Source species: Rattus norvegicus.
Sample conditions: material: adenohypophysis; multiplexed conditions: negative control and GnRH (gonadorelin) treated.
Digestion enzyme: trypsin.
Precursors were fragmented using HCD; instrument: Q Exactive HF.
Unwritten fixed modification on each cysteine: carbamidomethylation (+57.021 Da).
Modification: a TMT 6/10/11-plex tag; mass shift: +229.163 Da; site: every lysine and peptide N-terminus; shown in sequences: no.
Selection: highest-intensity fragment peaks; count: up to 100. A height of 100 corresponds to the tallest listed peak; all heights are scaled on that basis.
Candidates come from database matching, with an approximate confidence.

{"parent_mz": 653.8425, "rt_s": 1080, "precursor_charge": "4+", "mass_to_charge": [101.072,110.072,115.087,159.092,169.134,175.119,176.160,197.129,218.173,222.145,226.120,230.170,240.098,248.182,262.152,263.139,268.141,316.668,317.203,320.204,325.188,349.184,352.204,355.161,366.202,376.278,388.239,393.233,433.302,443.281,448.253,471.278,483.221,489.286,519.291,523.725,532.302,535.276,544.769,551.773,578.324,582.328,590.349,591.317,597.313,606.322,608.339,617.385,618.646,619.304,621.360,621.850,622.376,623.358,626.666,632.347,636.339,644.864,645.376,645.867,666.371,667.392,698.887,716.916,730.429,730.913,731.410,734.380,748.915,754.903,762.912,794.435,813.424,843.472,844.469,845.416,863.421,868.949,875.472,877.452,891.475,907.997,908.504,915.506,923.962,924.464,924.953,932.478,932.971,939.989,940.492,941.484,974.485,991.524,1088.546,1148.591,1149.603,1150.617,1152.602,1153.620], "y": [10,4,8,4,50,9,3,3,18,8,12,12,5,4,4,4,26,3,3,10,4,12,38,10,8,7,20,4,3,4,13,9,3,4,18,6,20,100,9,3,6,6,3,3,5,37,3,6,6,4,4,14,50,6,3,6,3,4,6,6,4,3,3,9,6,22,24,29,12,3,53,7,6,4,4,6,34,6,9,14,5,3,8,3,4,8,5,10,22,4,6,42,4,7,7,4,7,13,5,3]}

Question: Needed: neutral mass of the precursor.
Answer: It is 2611.341 Da, since (m/z − 1.00728) × 4 gives that value.

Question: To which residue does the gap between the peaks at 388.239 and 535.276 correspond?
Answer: The two peaks differ by 147.037; this matches methionine (M) with oxidation, residue mass 147.035.

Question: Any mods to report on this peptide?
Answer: Yes: oxidation on M3.

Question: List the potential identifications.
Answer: SAM[Oxidation]PVQQVRPGQPQEQSAVSSR
Est. probability: 99%

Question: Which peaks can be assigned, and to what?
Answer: 535.276 is b3 | 762.912 is b12(2+) | 169.134 is internal PV-28 | 941.484 is y17(2+) | 606.322 is y6 | 863.421 is y8 | 734.380 is y7 | 932.971 is y17-17(2+) | 388.239 is b2 | 519.291 is y5 | 621.850 is b9(2+) | 877.452 is y16(2+) | 448.253 is y4 | 226.120 is internal QP | 349.184 is y3 | 230.170 is cleaved tag | 101.072 is immonium Q | 355.161 is internal PQE | 932.478 is y17-18(2+) | 544.769 is y10(2+) | 471.278 is b3-64 | 175.119 is y1 | 875.472 is b14(2+) | 1088.546 is y10 | 813.424 is y15(2+) | 868.949 is y16-17(2+) | 940.492 is b15(2+)+i | 845.416 is y8-18 | 1148.591 is y21(2+) | 325.188 is internal PVQ | 939.989 is b15(2+) | 262.152 is y2 | 317.203 is b1 | 698.887 is b11(2+) | 483.221 is internal QPQE | 197.129 is internal PV

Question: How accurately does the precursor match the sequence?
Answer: Calc. m/z 653.8408, error +2.7 ppm.

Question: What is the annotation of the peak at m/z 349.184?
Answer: m/z 349.184 represents y3, namely the last 3 residues (SSR), charge 1+.

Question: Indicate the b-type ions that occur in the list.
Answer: b1, b2, b3, b9, b11, b12, b14 and b15.